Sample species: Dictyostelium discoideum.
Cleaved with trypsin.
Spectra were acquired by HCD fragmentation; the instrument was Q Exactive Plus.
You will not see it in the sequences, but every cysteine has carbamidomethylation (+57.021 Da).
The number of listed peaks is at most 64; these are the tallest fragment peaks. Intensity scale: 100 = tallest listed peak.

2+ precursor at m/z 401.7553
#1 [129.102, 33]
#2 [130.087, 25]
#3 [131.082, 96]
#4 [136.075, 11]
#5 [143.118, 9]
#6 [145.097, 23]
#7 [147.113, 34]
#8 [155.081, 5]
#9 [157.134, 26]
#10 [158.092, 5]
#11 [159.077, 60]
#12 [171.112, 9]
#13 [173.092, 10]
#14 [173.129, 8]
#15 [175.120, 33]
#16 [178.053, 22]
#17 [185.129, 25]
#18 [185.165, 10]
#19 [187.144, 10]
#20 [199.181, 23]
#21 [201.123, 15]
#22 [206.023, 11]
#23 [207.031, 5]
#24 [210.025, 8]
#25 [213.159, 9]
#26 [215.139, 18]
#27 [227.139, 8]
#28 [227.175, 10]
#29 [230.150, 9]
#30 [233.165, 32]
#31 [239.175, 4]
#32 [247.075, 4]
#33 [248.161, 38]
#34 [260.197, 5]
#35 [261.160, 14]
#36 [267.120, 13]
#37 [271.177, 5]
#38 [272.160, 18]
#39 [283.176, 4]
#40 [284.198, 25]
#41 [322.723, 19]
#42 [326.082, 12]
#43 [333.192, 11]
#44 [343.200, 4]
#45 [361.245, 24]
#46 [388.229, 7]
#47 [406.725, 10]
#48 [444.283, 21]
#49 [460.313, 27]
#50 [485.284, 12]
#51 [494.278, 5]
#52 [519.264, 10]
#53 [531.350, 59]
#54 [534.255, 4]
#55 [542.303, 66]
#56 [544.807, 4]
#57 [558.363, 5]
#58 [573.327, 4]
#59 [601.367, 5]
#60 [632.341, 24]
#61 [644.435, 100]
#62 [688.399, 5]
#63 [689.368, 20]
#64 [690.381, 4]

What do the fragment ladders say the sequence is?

The uncharged mass of the precursor at m/z 401.7553 (2+) is 801.496 Da.

y fragments, read from the C-terminus, starting with one water and one proton (19.018):
y1 147.113: +128.095 = K
y2 248.161: +101.048 = T
y3 361.245: +113.084 = L/I
y4 460.313: +99.068 = V
y5 531.350: +71.037 = A
y6 644.435: +113.085 = L/I
Mass difference, last y ion to MH+: 158.07 = a gap that could be A + S, or G + T

b-ion series, N-terminus onward, starting at 1.007 (a proton):
b2 159.077: +158.070 = a gap that could be A + S, or G + T
b3 272.160: +113.083 = L/I
b4 343.200: +71.040 = A

Putting the steps together: [158.070]LAVLTK. This is not a full sequence. Each L may be isoleucine.

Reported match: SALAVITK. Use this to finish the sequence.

158.070 Da is SA, whose residues add up to 158.069.
Its calculated mass is 801.496 Da, and the precursor gives 801.496.

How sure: high
Explained peaks: y1 at 147.113; y2 at 248.161; y3 at 361.245; y4 at 460.313; y5 at 531.350; y6 at 644.435; y6(2+) at 322.723; b2 at 159.077; b3 at 272.160; b4 at 343.200; y1-18 at 129.102; y1-17 at 130.087; y2-18 at 230.150; a2 at 131.082; int. AV-28 at 143.118; int. AL-28 at 157.134; int. AV at 171.112; int. AL at 185.129; int. VI-28 at 185.165; int. IT-28 at 187.144; int. VI at 213.159; int. IT at 215.139; int. LAV at 284.198